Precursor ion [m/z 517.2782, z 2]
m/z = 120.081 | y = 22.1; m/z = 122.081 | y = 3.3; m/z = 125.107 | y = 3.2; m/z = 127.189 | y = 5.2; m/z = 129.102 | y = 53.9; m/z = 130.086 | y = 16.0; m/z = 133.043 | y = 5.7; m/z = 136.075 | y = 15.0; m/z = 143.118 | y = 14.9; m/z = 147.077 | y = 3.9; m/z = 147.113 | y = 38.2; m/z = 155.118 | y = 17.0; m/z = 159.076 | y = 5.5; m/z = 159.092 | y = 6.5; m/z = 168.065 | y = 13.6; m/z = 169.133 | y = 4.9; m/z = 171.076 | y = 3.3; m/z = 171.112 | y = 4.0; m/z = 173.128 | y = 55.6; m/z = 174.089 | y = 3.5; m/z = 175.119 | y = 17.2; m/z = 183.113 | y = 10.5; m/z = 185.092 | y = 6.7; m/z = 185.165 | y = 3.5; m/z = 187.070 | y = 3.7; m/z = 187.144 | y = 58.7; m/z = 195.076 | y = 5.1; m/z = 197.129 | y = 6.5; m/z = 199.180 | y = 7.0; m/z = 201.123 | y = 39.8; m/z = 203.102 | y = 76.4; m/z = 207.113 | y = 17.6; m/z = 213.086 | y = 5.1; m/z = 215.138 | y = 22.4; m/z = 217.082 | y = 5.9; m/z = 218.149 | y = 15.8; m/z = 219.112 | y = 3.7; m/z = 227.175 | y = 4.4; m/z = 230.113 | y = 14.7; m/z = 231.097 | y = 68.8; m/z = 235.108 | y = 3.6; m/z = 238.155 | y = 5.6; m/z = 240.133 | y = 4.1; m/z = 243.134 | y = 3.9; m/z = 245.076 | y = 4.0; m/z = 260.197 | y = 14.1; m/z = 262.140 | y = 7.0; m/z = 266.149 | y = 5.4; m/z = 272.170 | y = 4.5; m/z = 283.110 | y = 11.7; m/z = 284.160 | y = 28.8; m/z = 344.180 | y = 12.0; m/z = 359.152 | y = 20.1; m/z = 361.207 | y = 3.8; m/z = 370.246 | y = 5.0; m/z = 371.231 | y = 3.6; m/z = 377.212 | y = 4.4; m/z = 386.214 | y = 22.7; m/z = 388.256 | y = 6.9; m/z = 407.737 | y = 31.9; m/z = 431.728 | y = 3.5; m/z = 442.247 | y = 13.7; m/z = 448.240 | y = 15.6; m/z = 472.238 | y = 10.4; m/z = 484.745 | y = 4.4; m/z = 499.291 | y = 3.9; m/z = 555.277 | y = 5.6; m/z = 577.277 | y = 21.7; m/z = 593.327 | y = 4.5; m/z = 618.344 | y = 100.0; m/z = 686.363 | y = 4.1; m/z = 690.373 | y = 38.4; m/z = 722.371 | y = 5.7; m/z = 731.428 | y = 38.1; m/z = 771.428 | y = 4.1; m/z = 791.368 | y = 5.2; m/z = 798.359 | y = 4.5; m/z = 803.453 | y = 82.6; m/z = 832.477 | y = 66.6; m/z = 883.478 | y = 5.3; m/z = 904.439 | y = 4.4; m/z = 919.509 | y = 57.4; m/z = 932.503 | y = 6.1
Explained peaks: 803.453 is y(7) | 203.102 is a(2) | 231.097 is b(2) | 129.102 is y(1)-H2O | 690.373 is y(6) | 147.113 is y(1) | 577.277 is y(5) | 130.086 is y(1)-NH3 | 448.240 is y(4) | 344.180 is b(3) | 262.140 is y(2) | 932.503 is y(8) | 213.086 is b(2)-H2O | 361.207 is y(3)
Proposed sequence: TELLESVDK
P(correct): 0.99
Runners-up: none in contention
Modified residues: none; Calculated mass: 1032.5339 Da; Intensity explained: 32%; Bond coverage: 8 of 8; Precursor neutral mass: 1032.542 Da; Peptide ends: one end was not made by the enzyme

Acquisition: Proteins were cut into peptides with trypsin. Tandem mass spectra were obtained by HCD.